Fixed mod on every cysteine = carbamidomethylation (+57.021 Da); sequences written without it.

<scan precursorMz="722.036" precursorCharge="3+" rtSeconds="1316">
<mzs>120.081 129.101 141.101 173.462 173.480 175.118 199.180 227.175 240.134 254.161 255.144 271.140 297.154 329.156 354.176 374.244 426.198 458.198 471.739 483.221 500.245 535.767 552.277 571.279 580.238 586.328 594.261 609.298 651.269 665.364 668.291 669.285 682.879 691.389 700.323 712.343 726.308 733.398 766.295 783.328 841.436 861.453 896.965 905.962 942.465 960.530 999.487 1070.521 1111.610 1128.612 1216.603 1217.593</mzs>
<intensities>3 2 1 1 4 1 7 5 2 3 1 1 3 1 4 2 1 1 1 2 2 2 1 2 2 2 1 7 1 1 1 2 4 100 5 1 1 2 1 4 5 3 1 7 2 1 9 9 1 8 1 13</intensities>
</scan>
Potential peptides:
1) (-17.03)-QK(+114.04)ENADPRPAVQFSNLPR, 99%
Elemental formula: C93H146N30O30 | Monoisotopic mass: 2163.0821 Da | Bond coverage: 10 of 17 | Source protein: Protein DDI1 homolog 2 (Ddi2, A2ADY9) | Position in protein: 76-93 | Organism: Mus musculus | Neutral mass: 2163.086 Da | Order taken from the database: Q1-K2, N4-A5, P7-R8, P9-A10, S14-P17
Peak assignments: 120.081 is imm F, 175.118 is y1, 254.161 is y2-H2O, 255.144 is y2-NH3, 354.176 is b2, 483.221 is b3, 580.238 is b4-NH3, 586.328 is y5, 651.269 is b5-NH3, 668.291 is b5, 682.879 is y12-NH3^2+, 691.389 is y12^2+, 733.398 is y6, 766.295 is b6-NH3, 783.328 is b6, 841.436 is y15^2+, 861.453 is y7, 896.965 is y16-H2O^2+, 905.962 is y16^2+, 960.530 is y8, 1128.612 is y10

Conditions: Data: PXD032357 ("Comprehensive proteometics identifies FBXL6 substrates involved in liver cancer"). Sample: Mus musculus. Sample details: material: liver tissue; health: hepatocellular carcinoma. Digestion: trypsin. How were the spectra acquired? On Orbitrap Fusion, using HCD.